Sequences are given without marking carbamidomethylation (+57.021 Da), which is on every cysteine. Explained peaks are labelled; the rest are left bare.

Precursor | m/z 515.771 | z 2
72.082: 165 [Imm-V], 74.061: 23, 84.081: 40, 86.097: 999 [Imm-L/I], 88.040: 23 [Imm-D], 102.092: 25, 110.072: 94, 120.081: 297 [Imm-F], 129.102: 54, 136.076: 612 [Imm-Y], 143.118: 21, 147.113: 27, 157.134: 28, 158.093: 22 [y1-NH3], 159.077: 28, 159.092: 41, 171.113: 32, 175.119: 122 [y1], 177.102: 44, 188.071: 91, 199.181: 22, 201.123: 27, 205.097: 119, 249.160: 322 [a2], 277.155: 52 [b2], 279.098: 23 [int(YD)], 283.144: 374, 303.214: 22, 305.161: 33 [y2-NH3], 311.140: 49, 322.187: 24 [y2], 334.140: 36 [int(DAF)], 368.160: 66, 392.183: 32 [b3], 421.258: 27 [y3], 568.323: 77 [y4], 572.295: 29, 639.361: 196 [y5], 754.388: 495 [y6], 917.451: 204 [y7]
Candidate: IYDAFVFR (near certain, 99%)
Mods: none; Explained intensity: 75%; Bond coverage: 7 of 7; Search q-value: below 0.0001; Measured neutral mass: 1029.527 Da

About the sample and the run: organism=Methylocystis hydrogenophila. The sample: strain: SC2; material: cells. Proteins were digested with trypsin. Spectra from Q Exactive.